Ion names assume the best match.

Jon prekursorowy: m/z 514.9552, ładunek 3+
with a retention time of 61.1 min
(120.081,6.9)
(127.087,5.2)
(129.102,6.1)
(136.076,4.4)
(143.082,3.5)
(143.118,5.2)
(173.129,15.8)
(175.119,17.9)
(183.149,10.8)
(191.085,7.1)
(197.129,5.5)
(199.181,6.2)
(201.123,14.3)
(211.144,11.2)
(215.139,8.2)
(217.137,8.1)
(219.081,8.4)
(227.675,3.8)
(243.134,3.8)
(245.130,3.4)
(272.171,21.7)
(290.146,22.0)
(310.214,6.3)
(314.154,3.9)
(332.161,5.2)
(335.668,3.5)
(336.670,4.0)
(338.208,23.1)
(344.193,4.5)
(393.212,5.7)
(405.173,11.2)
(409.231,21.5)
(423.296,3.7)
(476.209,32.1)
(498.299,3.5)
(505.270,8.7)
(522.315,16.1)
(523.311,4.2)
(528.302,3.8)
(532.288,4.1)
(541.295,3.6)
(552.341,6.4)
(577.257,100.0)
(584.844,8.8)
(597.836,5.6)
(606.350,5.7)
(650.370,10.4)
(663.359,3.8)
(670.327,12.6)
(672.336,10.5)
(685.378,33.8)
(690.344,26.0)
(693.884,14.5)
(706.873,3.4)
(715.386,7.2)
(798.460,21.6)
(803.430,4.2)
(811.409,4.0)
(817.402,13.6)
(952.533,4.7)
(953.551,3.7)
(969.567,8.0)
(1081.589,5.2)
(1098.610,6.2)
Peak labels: {"175.12": "y1 +R", "272.17": "y2 +P", "409.23": "y3 +H", "522.32": "y4 +I", "685.38": "y5 +Y", "798.46": "y6 +I", "969.57": "y7 +K(carb)", "1098.61": "y8 +E", "606.35": "y9++ +L", "715.39": "y11++ +SM", "201.12": "b2 +IS", "332.16": "b3 +M", "952.53": "y7-NH3", "1081.59": "y8-NH3", "541.30": "y8-NH3++", "597.84": "y9-NH3++", "663.36": "y10-NH3++", "706.87": "y11-NH3++", "314.15": "b3-H2O", "173.13": "a2", "136.08": "imm(Y)"}
ID: ISMLEK(carb)IYIHPR - 0.90
PTMs: carbamylation on K6; Formula: C70H115N19O18S; Calculated mass: 1541.8388 Da; Precursor error: +3.2 ppm; Backbone bonds with an ion: 11 of 11; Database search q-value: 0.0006; Source protein: Prothrombin (F2, P00734); Location: 441-452; Protein's organism: Homo sapiens; Observed mass: 1541.844 Da; Stretches of unproven order: none

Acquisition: The sample derives from Homo sapiens. Proteolysis: trypsin. Instrument and fragmentation method: Orbitrap Exploris 480, HCD.